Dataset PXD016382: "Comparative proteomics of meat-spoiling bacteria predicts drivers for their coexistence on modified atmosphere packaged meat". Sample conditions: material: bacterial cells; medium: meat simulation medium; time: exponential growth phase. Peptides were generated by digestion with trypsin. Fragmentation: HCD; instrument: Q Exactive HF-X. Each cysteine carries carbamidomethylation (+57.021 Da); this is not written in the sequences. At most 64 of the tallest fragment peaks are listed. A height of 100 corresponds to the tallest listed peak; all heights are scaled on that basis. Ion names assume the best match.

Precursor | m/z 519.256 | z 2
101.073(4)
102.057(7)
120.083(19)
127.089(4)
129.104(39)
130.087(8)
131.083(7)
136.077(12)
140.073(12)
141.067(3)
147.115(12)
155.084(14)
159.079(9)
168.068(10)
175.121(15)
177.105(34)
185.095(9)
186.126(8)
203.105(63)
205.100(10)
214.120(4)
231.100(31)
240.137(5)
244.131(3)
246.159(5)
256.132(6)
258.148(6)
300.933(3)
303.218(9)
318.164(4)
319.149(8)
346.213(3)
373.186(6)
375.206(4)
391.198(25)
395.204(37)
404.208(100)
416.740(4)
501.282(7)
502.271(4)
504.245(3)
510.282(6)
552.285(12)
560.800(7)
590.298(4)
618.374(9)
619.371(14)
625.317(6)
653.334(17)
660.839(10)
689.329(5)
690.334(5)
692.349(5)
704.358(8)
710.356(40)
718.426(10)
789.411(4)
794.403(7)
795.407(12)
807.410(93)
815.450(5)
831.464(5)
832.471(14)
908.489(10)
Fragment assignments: 175.121 = y1; 552.285 = y4; 653.334 = y5; 710.356 = y6; 807.410 = y7; 404.208 = y7++; 231.100 = b2; 318.164 = y5-H2O++; 692.349 = y6-H2O; 395.204 = y7-H2O++; 203.105 = a2; 127.089 = internal PG-CO; 131.083 = internal GT-CO; 141.067 = internal GT-H2O; 155.084 = internal PG; 159.079 = internal GT; 256.132 = internal PGT; 102.057 = immonium E; 120.083 = immonium F
Sequence: TEPGTFTER (99%)
Modified residues: none
Formula: C44H68N12O17
Explained intensity: 55%
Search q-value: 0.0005
Measured neutral mass: 1036.497 Da
Residues the ladder does not order: T1-E2, F6-E8